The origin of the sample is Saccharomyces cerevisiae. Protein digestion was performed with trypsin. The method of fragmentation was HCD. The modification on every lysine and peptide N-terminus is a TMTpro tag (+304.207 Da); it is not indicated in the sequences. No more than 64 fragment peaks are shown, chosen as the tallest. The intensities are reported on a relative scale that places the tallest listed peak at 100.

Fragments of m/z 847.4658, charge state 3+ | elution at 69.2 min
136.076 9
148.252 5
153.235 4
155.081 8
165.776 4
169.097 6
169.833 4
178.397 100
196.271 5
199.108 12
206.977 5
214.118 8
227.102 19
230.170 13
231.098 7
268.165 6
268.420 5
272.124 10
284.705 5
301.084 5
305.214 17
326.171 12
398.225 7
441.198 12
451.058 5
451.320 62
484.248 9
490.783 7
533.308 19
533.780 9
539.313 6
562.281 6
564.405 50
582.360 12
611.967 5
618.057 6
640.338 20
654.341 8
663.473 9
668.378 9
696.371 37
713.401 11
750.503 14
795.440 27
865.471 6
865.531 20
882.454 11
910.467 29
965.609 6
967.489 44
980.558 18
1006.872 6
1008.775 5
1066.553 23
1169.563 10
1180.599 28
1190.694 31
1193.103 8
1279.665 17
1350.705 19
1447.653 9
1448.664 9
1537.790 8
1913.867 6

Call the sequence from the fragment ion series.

Given a precursor m/z of 847.4658 and a charge of 3+, the neutral mass equals 2539.376 Da.

y series, read from the C-terminus, starting from water plus a proton (19.018):
y1 451.320: +432.302 = K(+304.21)
y2 564.405: +113.085 = L/I
y3 663.473: +99.068 = V
y4 750.503: +87.030 = S
y5 865.531: +115.028 = D
y? 1190.694: +325.163 = an unassigned stretch
MH+ minus the last y ion: 1349.69 = an unassigned stretch

b ladder, starting at 1.007 for a proton, read from the N-terminus:
b2 533.308: +532.301 = a mass that would fit D + L/I, or E + V, or M + P, or N + N, after taking off the terminal +304.21
b3 696.371: +163.063 = Y
b4 795.440: +99.069 = V
b5 910.467: +115.027 = D
b6 967.489: +57.022 = G
b7 1066.553: +99.064 = V
b8 1180.599: +114.046 = N
b9 1279.665: +99.066 = V
b10 1350.705: +71.040 = A

Putting the steps together: [532.301 Da]YVDGVNVA[325.163 Da]DSVLK. This is not a full sequence. Each L may be isoleucine.

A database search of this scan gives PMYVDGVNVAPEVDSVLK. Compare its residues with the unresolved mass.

532.301 = [+304.2071]-PM (calculated 532.300)
325.163 = PEV (calculated 325.164)
Calculated mass 2539.385 Da; observed 2539.376 Da.

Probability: 99%
Identified fragments: immonium Y at 136.076 | internal-AP at 169.097 | internal-PE-CO at 199.108 | internal-VN at 214.118 | internal-PE at 227.102 | internal-VAP at 268.165 | internal-VDG at 272.124 | cleaved tag at 305.214 | internal-PEV at 326.171 | internal-PEVD at 441.198 | y1 at 451.320 | b2 at 533.308 | y2 at 564.405 | y3 at 663.473 | a3 at 668.378 | b3 at 696.371 | y4 at 750.503 | b4 at 795.440 | y5 at 865.531 | b5 at 910.467 | b6 at 967.489 | b7 at 1066.553 | b8 at 1180.599 | y8 at 1190.694 | b9 at 1279.665 | b10 at 1350.705